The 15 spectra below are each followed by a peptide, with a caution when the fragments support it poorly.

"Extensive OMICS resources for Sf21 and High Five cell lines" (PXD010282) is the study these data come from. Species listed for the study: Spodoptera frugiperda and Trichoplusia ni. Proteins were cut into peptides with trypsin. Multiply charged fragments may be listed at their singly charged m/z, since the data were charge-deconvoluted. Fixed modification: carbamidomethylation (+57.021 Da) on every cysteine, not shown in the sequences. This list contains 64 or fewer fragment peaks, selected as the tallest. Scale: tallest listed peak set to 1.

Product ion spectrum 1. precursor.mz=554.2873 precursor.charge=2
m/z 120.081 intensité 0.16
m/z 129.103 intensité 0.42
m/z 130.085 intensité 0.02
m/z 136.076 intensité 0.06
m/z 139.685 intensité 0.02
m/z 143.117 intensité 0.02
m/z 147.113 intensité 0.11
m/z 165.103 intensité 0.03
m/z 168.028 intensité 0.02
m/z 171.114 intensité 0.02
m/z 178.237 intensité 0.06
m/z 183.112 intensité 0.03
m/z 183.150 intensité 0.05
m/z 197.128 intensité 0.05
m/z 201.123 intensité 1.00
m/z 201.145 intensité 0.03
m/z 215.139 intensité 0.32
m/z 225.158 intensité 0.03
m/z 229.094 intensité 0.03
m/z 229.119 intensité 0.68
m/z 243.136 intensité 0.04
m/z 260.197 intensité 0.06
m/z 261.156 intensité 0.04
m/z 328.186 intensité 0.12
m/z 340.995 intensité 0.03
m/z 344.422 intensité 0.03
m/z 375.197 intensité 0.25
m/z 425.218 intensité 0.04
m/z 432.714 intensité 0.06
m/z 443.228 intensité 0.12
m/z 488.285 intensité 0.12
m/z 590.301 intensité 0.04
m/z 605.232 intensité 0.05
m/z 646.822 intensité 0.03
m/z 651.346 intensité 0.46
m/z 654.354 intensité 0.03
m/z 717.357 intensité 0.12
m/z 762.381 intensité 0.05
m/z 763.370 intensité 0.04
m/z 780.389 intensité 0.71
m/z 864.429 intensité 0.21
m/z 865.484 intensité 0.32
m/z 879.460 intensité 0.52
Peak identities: 201.12 a_2, 780.39 y_6, 229.12 b_2, 879.46 y_7, 651.35 y_5, 129.10 y_1-H2O, 375.20 y_3, 488.29 y_4, 328.19 b_3, 147.11 y_1, 136.08 Y immonium, 762.38 y_6-H2O, 763.37 y_6-NH3, 261.16 y_2, 229.09 internal-NN, 130.09 y_1-NH3
Peptide candidates:
  DLVEYLNNK (secure)

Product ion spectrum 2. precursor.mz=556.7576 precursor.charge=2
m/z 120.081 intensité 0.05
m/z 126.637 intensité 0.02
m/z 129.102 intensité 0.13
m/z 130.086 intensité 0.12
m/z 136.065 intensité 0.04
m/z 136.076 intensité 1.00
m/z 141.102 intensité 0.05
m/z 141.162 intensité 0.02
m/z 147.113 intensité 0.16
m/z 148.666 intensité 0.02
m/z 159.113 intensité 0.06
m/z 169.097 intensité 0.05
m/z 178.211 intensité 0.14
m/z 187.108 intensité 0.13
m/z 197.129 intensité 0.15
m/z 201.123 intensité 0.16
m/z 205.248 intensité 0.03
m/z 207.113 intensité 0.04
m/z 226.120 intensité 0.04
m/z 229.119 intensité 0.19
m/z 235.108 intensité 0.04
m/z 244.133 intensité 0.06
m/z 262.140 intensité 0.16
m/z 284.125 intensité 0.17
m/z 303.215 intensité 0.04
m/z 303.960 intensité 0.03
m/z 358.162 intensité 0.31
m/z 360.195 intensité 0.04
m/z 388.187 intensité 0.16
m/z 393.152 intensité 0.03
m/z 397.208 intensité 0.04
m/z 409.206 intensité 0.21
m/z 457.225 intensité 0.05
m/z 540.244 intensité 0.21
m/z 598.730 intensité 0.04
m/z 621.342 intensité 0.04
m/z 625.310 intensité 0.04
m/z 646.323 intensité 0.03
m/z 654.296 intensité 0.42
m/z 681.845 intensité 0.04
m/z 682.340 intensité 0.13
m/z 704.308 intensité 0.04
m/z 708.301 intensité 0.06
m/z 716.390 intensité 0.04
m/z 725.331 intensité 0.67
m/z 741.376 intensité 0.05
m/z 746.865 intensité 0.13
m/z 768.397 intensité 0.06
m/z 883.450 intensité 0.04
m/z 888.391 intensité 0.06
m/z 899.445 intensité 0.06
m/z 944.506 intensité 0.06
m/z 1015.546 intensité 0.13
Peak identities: 136.08 Y immonium, 725.33 y_6, 654.30 y_5, 409.21 y_3, 540.24 y_4, 262.14 y_2, 147.11 y_1, 388.19 b_3, 197.13 a_2, 129.10 y_1-H2O, 130.09 y_1-NH3, 888.39 y_7, 708.30 y_6-NH3, 244.13 y_2-H2O, 120.08 F immonium, 207.11 b_2-H2O, 704.31 b_6, 235.11 internal-YA, 360.20 a_3
Peptide candidates:
  [Gln->pyro-Glu]-QLYANMFDK (secure)

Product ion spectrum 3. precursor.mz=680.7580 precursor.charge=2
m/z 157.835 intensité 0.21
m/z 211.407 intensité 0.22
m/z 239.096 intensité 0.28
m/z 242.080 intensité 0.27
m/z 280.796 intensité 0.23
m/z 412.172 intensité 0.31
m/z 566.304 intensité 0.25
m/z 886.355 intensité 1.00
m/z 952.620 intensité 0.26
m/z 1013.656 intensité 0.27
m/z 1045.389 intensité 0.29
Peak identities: 886.36 y_7
Peptide candidates:
  GCDAATGNCFCK (uncertain)

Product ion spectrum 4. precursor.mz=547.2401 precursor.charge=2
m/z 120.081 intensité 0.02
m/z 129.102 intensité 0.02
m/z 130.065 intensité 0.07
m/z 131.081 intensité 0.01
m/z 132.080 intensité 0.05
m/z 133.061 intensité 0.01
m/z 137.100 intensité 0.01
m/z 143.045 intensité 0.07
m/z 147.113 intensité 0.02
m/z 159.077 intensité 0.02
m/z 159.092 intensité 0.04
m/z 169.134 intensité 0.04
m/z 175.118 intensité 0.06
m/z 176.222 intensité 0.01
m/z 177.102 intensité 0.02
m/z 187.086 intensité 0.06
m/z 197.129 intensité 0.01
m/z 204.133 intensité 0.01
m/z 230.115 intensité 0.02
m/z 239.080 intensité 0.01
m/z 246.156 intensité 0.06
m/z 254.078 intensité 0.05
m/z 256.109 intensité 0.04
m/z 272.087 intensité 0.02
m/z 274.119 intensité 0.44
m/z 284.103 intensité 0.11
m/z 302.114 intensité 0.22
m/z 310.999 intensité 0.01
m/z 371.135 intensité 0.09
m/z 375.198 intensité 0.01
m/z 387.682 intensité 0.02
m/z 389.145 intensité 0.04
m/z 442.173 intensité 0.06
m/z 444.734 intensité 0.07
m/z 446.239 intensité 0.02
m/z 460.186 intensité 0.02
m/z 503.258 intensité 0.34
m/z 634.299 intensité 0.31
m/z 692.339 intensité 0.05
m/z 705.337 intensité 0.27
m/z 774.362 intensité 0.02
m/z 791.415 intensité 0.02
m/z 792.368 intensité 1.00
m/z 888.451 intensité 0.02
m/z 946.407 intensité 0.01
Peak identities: 792.37 y_8, 274.12 a_2, 503.26 y_5, 634.30 y_6, 705.34 y_7, 302.11 b_2, 284.10 b_2-H2O, 371.14 b_3-H2O, 175.12 y_1, 442.17 b_4-H2O, 389.15 b_3, 159.09 W immonium, 387.68 y_8-H2O^2, 446.24 y_4, 460.19 b_4, 774.36 y_8-H2O, 159.08 internal-SA, 375.20 y_3, 131.08 internal-SA-CO
Peptide candidates:
  DWSAMGAAER (secure)

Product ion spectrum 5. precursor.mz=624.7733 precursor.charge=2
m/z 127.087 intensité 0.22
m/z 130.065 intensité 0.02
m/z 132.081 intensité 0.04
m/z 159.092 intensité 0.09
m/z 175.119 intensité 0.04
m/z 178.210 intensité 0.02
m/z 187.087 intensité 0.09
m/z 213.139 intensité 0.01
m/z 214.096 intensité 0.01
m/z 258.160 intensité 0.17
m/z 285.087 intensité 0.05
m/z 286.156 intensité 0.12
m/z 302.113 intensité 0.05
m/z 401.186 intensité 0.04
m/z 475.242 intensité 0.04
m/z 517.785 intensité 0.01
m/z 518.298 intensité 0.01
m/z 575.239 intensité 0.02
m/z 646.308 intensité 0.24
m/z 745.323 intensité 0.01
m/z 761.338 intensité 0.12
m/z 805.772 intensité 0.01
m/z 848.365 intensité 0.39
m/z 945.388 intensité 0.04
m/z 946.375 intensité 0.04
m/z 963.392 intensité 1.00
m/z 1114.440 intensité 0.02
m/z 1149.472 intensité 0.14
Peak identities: 963.39 y_9, 848.37 y_8, 646.31 y_6, 258.16 a_2, 1149.47 y_10, 286.16 b_2, 761.34 y_7, 159.09 W immonium, 302.11 internal-WD, 945.39 y_9-H2O, 475.24 y_4, 946.38 y_9-NH3, 175.12 y_1, 401.19 b_3, 575.24 y_10^2
Peptide candidates:
  VWDSDGNGGWR (secure)

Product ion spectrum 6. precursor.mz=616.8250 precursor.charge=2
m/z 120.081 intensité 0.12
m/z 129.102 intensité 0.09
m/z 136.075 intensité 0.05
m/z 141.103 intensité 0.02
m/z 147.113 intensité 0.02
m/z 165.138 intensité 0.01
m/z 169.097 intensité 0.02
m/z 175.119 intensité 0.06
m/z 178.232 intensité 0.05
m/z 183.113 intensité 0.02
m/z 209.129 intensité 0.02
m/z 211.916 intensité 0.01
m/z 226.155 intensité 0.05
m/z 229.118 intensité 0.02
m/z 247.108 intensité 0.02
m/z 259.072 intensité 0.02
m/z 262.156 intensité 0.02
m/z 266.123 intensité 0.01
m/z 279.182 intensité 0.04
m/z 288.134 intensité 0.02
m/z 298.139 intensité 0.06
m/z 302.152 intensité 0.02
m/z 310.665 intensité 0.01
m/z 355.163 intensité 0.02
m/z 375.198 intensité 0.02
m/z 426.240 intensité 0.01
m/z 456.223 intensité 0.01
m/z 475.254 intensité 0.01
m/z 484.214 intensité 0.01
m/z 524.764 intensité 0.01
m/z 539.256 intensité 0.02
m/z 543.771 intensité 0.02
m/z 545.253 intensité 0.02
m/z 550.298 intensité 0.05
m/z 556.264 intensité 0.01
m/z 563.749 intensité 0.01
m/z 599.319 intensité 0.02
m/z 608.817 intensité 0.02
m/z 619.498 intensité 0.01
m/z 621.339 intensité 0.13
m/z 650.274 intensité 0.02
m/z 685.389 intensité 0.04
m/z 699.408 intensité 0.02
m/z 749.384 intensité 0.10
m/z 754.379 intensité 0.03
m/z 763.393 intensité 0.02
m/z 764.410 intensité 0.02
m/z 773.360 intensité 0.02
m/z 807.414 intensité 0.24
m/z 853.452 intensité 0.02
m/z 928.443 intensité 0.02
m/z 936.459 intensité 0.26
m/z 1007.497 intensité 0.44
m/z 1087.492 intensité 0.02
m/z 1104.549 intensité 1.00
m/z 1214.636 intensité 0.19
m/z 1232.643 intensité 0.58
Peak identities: 1104.55 y_9, 1232.64 parent, 1007.50 y_8, 936.46 y_7, 807.41 y_6, 621.34 y_5, 120.08 F immonium, 298.14 internal-PAE, 175.12 y_1, 226.16 b_2, 550.30 y_4, 279.18 b_3-H2O, 169.10 internal-PA, 141.10 internal-PA-CO, 229.12 internal-VE, 209.13 b_2-NH3, 543.77 y_9-H2O^2, 426.24 b_4
Peptide candidates:
  KPAEWAFVER (secure)

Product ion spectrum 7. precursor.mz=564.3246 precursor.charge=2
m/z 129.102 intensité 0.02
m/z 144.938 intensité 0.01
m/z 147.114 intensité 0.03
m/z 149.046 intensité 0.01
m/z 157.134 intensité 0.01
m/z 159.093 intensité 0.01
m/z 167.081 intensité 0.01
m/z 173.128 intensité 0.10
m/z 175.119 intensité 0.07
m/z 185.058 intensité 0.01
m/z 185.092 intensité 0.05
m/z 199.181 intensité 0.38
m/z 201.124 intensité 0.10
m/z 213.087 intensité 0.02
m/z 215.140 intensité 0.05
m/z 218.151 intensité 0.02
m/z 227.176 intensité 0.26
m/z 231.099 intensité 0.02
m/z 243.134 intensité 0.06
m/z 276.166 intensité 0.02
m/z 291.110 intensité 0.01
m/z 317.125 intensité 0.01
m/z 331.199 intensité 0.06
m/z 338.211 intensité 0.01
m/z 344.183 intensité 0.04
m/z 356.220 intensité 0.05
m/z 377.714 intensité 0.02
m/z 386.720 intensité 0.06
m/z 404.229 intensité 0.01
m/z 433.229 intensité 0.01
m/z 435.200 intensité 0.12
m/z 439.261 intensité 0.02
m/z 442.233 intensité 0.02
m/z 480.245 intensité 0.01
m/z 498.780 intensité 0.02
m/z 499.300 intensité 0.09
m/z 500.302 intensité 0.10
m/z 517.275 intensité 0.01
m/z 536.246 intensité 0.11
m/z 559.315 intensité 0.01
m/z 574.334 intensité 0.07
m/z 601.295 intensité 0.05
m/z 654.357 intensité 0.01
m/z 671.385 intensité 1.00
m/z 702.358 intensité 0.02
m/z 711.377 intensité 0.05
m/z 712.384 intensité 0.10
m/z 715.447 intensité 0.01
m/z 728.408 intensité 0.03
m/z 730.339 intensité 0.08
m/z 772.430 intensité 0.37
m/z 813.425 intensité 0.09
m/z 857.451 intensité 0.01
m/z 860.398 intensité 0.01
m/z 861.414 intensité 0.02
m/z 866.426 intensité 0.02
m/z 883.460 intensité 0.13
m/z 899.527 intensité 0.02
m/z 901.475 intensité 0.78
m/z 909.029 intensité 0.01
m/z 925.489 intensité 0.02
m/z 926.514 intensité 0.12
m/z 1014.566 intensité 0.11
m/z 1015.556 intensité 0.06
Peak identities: 671.39 y_6, 901.48 y_8, 199.18 a_2, 772.43 y_7, 227.18 b_2, 883.46 y_8-H2O, 1014.57 y_9, 499.30 y_4-H2O, 175.12 y_1, 574.33 y_5, 243.13 internal-LE, 386.72 y_7^2, 215.14 internal-LE-CO, 356.22 b_3, 344.18 internal-LET, 231.10 internal-ET, 442.23 y_8-H2O^2, 377.71 y_7-H2O^2, 213.09 internal-ET-H2O, 276.17 y_2, 498.78 y_9-H2O^2, 439.26 b_4-H2O, 654.36 y_6-NH3, 404.23 y_3, 338.21 b_3-H2O
Peptide candidates:
  ILETPGLQTR (secure)

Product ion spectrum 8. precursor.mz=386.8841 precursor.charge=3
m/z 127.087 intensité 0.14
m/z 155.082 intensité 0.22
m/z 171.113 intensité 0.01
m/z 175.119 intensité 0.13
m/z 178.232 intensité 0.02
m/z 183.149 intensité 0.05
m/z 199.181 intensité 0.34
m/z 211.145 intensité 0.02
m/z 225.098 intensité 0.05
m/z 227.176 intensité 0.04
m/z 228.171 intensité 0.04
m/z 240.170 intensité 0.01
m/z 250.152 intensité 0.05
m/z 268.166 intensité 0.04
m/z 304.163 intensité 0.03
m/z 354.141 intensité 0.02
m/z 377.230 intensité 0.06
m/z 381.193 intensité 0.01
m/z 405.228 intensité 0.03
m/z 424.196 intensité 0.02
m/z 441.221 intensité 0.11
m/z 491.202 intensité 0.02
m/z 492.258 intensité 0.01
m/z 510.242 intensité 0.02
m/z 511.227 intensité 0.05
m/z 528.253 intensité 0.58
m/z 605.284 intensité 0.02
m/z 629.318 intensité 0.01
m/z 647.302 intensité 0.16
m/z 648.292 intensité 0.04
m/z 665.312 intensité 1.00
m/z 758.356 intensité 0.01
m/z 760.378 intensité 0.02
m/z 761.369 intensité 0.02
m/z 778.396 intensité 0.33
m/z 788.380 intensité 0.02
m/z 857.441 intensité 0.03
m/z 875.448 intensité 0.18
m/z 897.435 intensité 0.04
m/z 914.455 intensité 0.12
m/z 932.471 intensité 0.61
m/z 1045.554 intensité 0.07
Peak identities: 665.31 y_5, 932.47 y_8, 528.25 y_4, 199.18 a_2, 778.40 y_6, 155.08 internal-GP, 875.45 y_7, 647.30 y_5-H2O, 127.09 internal-GP-CO, 175.12 y_1, 914.46 y_8-H2O, 441.22 y_3, 1045.55 y_9, 183.15 internal-PL-CO, 225.10 internal-HS, 511.23 y_4-NH3, 268.17 internal-IGP, 648.29 y_5-NH3, 227.18 b_2, 304.16 y_2, 857.44 y_7-H2O, 761.37 y_6-NH3, 510.24 y_4-H2O, 211.15 internal-PL, 354.14 internal-SHE, 424.20 y_3-NH3, 491.20 internal-HSHE, 760.38 y_6-H2O, 171.11 internal-IG
Peptide candidates:
  LIGPLHSHER (secure)

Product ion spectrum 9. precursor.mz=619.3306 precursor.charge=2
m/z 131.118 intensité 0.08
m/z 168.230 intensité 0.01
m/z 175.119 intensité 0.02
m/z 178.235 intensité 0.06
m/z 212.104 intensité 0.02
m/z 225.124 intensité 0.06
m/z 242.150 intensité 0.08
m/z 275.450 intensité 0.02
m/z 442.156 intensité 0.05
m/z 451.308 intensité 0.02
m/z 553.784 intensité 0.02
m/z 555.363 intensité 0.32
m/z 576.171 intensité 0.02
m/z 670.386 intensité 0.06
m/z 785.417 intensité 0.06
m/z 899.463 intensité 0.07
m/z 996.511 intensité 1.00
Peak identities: 996.51 y_9, 555.36 y_5, 242.15 b_2, 899.46 y_8, 225.12 b_2-NH3, 785.42 y_7, 670.39 y_6, 442.16 internal-PNDD, 175.12 y_1, 212.10 internal-PN, 553.78 y_10-H2O^2
Peptide candidates:
  IQPNDDPIGIR (secure)

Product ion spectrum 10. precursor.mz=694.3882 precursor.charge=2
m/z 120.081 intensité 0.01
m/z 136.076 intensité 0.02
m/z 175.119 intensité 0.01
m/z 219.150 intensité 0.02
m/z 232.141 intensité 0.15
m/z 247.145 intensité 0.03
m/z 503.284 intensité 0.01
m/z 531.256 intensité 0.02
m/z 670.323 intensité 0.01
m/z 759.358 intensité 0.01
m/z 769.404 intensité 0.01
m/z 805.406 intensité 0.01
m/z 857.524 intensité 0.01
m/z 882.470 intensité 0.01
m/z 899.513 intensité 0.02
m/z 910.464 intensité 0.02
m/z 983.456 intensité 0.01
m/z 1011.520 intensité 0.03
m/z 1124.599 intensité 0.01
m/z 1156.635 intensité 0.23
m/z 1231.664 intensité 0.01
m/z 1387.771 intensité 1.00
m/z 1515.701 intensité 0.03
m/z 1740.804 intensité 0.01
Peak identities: 1387.77 parent, 1156.64 b_10, 232.14 y_2, 1011.52 y_9-NH3, 247.15 b_2, 531.26 y_5, 219.15 a_2, 899.51 y_8, 503.28 internal-FIEL, 857.52 b_7, 120.08 F immonium, 1124.60 y_10-NH3, 882.47 y_8-NH3, 670.32 y_6-NH3, 175.12 y_1, 769.40 y_7-NH3
Peptide candidates:
  VFIELVRPSDGR (probable)

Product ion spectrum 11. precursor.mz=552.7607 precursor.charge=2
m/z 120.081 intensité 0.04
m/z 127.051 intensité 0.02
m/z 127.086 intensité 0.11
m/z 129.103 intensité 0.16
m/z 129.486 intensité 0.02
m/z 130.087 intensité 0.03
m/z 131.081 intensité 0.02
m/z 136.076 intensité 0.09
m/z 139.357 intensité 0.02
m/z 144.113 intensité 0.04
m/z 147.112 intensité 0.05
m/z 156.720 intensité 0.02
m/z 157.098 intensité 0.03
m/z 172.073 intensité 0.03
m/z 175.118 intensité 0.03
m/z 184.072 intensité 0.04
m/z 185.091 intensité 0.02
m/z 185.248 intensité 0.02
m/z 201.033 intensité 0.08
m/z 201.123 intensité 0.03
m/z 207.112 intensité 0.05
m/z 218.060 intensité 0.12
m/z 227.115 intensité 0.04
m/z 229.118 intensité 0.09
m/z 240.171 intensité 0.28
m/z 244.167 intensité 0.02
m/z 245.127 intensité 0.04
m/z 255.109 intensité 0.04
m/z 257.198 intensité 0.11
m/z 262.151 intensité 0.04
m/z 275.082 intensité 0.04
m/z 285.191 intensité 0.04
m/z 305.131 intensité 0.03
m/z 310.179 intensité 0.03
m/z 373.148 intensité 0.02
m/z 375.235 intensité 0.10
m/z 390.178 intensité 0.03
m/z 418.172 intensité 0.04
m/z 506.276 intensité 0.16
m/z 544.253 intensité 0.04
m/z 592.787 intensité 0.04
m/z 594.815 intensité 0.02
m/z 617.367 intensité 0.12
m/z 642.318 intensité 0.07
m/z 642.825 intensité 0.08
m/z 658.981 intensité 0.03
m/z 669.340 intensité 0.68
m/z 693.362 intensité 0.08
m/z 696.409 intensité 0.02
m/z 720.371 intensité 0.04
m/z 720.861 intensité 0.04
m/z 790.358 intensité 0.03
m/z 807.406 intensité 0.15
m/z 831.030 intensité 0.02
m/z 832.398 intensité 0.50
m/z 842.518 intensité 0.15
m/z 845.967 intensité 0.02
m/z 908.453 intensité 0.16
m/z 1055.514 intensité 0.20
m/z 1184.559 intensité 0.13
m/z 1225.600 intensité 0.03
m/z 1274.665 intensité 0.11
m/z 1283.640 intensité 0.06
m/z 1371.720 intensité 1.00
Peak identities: 669.34 y_5, 832.40 y_6, 506.28 y_4, 375.24 y_3, 136.08 Y immonium, 418.17 b_5-H2O, 255.11 b_4-H2O, 262.15 y_2, 544.25 parent-NH3^2, 245.13 y_2-NH3, 172.07 b_3, 175.12 y_1
Peptide candidates:
  GGGTYYMISR (secure)

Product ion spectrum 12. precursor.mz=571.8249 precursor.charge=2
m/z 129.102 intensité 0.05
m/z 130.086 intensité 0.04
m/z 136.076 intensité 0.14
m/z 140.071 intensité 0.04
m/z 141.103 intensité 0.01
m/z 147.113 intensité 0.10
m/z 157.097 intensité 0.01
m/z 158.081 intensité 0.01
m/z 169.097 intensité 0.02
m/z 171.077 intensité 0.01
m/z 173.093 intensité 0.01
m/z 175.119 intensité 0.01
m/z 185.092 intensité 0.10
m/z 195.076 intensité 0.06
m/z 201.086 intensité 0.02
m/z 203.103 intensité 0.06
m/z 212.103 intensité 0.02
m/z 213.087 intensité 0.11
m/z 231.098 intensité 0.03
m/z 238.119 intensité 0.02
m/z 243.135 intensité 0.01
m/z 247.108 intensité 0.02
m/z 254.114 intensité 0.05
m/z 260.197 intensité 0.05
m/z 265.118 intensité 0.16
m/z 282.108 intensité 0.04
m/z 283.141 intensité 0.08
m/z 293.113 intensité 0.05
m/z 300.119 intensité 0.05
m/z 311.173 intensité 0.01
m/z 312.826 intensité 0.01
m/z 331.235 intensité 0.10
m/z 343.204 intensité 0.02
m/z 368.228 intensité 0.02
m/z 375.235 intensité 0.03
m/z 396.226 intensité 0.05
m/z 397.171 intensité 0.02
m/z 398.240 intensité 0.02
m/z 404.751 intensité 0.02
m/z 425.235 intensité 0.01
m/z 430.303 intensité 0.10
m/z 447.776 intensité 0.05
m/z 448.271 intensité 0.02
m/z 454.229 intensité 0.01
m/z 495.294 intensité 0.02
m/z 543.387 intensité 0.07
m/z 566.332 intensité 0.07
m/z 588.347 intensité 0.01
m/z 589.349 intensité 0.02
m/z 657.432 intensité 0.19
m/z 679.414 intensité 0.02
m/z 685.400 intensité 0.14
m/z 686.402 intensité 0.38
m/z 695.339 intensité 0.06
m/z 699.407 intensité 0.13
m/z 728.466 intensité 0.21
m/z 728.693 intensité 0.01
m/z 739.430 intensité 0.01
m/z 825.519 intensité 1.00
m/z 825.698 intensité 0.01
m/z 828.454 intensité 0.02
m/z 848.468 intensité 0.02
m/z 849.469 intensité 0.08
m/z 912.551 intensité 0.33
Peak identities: 825.52 y_8, 912.55 y_9, 728.47 y_7, 657.43 y_6, 213.09 b_2-H2O, 147.11 y_1, 430.30 y_4, 185.09 internal-SP, 331.24 y_3, 283.14 internal-PAN, 566.33 internal-PANIVA, 543.39 y_5, 695.34 b_7-H2O, 203.10 a_2, 396.23 internal-PANI, 447.78 y_9-H2O^2, 300.12 b_3-H2O, 260.20 y_2, 129.10 y_1-H2O, 130.09 y_1-NH3, 231.10 b_2, 495.29 internal-PANIV, 404.75 y_8-NH3^2, 169.10 internal-PA, 398.24 internal-ANIV, 448.27 y_9-NH3^2, 397.17 b_4-H2O, 141.10 internal-PA-CO, 157.10 internal-SP-CO
Peptide candidates:
  ETSPANIVALK (secure)

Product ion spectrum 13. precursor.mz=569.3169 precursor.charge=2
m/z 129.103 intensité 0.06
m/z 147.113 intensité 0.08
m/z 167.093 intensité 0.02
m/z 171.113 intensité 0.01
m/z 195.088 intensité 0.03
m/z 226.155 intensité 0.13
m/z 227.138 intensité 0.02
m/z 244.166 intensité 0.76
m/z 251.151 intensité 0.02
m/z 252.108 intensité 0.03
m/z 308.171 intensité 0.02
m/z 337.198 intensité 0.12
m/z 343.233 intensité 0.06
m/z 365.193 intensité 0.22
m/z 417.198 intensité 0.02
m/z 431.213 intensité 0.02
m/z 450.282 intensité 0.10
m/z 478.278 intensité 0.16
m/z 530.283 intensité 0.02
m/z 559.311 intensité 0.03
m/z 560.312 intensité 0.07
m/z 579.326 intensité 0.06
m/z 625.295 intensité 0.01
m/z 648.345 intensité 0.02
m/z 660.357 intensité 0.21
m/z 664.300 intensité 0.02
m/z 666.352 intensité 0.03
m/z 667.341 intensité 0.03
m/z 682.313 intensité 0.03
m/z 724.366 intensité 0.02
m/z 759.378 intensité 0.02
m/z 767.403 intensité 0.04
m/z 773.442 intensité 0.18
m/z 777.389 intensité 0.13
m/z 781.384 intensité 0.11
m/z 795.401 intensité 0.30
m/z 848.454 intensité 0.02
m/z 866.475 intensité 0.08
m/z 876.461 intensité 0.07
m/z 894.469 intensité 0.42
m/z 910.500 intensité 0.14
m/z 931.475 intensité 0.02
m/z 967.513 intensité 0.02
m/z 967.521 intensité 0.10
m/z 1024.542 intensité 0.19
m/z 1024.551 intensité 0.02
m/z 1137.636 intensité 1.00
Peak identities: 244.17 y_2, 894.47 b_9, 795.40 b_8, 365.19 b_4, 660.36 y_6, 1024.54 y_10, 773.44 y_7, 478.28 b_5, 910.50 y_8, 226.16 y_2-H2O, 777.39 b_8-H2O, 337.20 a_4, 967.52 y_9, 450.28 a_5, 147.11 y_1, 866.48 a_9, 560.31 parent-H2O^2, 876.46 b_9-H2O, 579.33 b_6, 129.10 y_1-H2O, 343.23 y_3, 767.40 a_8, 666.35 b_7, 195.09 internal-GH, 252.11 internal-GGH, 559.31 y_5, 167.09 internal-GH-CO, 227.14 y_2-NH3, 417.20 internal-TSEV, 648.35 b_7-H2O, 308.17 internal-GHI, 251.15 internal-HI, 431.21 internal-ITSE, 171.11 b_2
Peptide candidates:
  LGGHITSEVPK (secure)

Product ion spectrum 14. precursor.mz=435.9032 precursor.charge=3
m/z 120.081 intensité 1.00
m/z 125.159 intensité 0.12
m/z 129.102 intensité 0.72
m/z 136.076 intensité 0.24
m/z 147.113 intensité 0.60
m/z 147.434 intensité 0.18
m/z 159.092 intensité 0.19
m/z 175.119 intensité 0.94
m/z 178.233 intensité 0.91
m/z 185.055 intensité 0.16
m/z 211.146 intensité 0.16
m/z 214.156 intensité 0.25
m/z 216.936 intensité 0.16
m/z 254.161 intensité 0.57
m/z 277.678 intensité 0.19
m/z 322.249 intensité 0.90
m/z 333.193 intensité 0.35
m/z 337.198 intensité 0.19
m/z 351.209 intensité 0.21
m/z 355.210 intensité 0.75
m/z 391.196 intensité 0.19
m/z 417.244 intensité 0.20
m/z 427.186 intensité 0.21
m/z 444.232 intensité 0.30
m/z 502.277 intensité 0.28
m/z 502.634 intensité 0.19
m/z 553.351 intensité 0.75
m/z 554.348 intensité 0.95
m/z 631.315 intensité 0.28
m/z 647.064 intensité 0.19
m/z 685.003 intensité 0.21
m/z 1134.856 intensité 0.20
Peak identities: 120.08 F immonium, 355.21 b_3, 129.10 y_1-H2O, 147.11 y_1, 254.16 b_2, 333.19 y_2, 502.28 b_4, 631.32 b_5, 159.09 W immonium, 337.20 b_3-H2O
Peptide candidates:
  RPTFETLQWK (secure)

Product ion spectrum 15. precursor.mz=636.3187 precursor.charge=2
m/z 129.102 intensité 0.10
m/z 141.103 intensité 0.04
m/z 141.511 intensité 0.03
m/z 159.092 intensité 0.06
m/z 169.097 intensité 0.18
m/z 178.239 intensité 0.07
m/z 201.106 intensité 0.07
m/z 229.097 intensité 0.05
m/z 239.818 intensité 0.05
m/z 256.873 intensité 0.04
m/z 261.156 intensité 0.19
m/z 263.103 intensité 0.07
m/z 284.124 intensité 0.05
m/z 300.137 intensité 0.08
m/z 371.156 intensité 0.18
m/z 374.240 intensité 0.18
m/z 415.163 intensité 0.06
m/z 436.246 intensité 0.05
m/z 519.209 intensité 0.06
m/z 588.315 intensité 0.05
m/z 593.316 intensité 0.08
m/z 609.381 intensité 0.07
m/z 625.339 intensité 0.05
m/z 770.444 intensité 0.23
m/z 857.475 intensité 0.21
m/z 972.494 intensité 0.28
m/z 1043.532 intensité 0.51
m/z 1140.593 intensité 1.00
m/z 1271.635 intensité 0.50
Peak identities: 1140.59 y_11, 1043.53 y_10, 1271.64 parent, 972.49 y_9, 770.44 y_7, 857.48 y_8, 261.16 y_2, 374.24 y_3, 371.16 internal-PADS, 169.10 internal-PA, 129.10 y_1-H2O, 300.14 b_3, 201.11 a_2, 415.16 b_4, 284.12 internal-PAD, 229.10 b_2, 141.10 internal-PA-CO
Peptide candidates:
  MPADSPDAILNK (secure)